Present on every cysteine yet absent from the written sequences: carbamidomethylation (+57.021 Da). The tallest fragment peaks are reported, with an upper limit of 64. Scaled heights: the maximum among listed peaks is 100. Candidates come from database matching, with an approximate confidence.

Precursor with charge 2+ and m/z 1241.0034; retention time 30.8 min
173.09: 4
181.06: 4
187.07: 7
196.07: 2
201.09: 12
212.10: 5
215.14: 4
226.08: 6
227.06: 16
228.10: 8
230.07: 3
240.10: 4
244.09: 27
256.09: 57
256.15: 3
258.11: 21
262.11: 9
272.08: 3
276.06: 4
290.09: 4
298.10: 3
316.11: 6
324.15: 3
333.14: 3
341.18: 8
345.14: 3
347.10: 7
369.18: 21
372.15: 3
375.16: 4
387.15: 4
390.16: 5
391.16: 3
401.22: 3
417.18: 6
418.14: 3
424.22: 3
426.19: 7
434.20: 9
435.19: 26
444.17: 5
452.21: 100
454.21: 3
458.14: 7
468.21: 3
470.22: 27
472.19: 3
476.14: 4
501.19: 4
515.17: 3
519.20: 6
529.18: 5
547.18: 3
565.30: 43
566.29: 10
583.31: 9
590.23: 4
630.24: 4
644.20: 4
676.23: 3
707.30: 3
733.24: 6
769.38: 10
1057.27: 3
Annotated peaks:
262.11 y2 +EN
333.14 y3 +A
390.16 y4 +G
519.20 y5 +E
256.09 b2 +[Delta:H(2)C(2)]-DN
369.18 b3 +L
470.22 b4 +T
583.31 b5 +L
769.38 b6 +W
244.09 y2-H2O
316.11 y3-NH3
372.15 y4-H2O
501.19 y5-H2O
452.21 b4-H2O
565.30 b5-H2O
228.10 a2
341.18 a3
173.09 int AE-CO
187.07 int GE
201.09 int AE
215.14 int LT
240.10 int AGE-H2O
258.11 int AGE
276.06 int CD
347.10 int CDA
387.15 int AGEE
476.14 int GEEC
Ranking: {"[Delta:H(2)C(2)]-DNLTLWTSDSAGEECDAAEGAEN": "low, 40%"}

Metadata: Sampled organism(s): Mus musculus. Recorded for this sample: material: cerebral cortex; genotype: Cre control; sex: male; time: 3 months of age; extract: anti-14-3-3θ immunoprecipitation. Protein cleavage by trypsin. MS2 spectra: HCD, acquired on LTQ Orbitrap Velos.